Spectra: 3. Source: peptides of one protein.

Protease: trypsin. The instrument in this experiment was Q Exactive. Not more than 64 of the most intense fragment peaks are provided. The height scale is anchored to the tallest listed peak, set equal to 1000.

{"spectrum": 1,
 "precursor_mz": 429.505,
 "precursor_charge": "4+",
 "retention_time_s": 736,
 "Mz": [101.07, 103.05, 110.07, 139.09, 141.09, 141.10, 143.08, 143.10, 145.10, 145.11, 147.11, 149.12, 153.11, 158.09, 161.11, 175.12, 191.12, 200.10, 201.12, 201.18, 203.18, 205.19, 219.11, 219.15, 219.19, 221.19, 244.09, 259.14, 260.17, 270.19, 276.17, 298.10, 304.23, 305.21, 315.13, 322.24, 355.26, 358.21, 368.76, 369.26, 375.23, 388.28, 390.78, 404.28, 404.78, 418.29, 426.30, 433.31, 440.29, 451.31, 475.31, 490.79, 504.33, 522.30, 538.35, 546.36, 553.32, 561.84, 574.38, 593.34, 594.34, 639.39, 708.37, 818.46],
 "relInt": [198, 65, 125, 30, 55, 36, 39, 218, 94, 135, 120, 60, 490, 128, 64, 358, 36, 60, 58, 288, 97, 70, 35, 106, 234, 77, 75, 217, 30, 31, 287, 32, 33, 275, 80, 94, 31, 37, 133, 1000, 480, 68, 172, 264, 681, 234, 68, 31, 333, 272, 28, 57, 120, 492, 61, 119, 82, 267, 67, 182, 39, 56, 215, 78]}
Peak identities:
mz,ion
369.26,b1++
404.78,b2++
522.30,y4
375.23,y3
175.12,y1
440.29,b3++
276.17,y2
561.84,b5++
259.14,y2-NH3
708.37,y6
101.07,Q immonium
593.34,y5
158.09,y1-NH3
504.33,b4++
553.32,b5-NH3++
315.13,internal AQD
244.09,internal QD
200.10,internal AQ
201.12,internal VT
143.08,internal AA
358.21,y3-NH3
191.12,internal AF-CO
219.11,internal AF
Candidate: [+304.2054]-K[+304.2054]AAQDAFVTR
Reliability: very high, 99%
Close rivals: none found

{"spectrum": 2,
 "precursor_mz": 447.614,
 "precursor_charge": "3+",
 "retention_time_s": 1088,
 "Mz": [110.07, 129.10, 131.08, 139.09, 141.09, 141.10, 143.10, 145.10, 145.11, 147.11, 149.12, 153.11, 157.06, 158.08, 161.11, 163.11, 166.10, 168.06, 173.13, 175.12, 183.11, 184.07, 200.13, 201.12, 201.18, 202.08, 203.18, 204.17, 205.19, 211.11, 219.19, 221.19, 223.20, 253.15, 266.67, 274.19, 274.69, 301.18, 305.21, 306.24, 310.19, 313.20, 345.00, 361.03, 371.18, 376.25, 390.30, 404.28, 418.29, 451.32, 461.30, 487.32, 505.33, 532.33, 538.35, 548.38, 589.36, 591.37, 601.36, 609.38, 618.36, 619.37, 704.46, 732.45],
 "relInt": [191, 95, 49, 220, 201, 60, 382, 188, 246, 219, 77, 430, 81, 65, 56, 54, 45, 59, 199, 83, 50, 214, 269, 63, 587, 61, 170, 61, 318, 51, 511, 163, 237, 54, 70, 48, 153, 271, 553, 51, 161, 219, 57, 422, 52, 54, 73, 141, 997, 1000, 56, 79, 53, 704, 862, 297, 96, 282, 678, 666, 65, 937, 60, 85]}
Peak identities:
mz,ion
451.32,y1
418.29,b1
619.37,b3
538.35,y2
532.33,b2
601.36,b3-H2O
609.38,y3
305.21,intact tag
591.37,a3
173.13,internal SL-CO
732.45,b4
390.30,a1
201.12,internal SL
704.46,y4-H2O
Candidate: [+304.2054]-INSLASK[+304.2054]
Reliability: very high, 99%
Close rivals: none found

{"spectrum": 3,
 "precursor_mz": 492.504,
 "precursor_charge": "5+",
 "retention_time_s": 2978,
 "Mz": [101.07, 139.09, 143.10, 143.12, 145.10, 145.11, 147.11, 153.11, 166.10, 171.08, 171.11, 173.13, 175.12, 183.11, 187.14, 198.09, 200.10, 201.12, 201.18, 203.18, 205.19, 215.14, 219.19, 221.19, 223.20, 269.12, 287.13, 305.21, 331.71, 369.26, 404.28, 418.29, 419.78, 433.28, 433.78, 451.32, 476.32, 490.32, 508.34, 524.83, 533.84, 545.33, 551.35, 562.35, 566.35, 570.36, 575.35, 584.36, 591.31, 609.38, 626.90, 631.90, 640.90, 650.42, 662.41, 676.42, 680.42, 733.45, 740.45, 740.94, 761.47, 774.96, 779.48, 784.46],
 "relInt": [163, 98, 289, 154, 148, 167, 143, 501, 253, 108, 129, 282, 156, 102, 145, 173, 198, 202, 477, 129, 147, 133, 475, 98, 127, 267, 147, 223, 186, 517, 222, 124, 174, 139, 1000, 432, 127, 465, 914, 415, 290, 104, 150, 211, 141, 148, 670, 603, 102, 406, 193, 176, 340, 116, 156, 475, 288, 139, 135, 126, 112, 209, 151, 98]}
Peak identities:
mz,ion
433.78,b2++
508.34,y2
575.35,b5-H2O++
584.36,b5++
369.26,b1++
676.42,b7++
490.32,b3++
451.32,y1
524.83,b4-H2O++
609.38,y3
640.90,b6++
533.84,b4++
680.42,y4
173.13,internal LS-CO
269.12,internal AQS-H2O
305.21,intact tag
774.96,b9-H2O++
201.12,internal LS
200.10,internal AQ
331.71,y4-H2O++
631.90,b6-H2O++
101.07,Q immonium
662.41,y4-H2O
143.12,internal VA-CO
779.48,y5
287.13,internal AQS
187.14,internal TI-CO
740.45,b8++
215.14,internal TI
171.11,internal VA
545.33,y8-H2O++
183.11,internal LS-H2O
Candidate: [+304.2054]-K[+304.2054]ELSTIAQSIVATGK[+304.2054]
Reliability: very high, 99%
Close rivals: none found

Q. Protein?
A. Fructose-bisphosphate aldolase (A0A161BXA8).

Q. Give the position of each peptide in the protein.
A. KELSTIAQSIVATGK (14-28), KAAQDAFVTR (322-331), INSLASK (334-340).

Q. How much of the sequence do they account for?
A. Out of 364 residues, 32; that is 9%.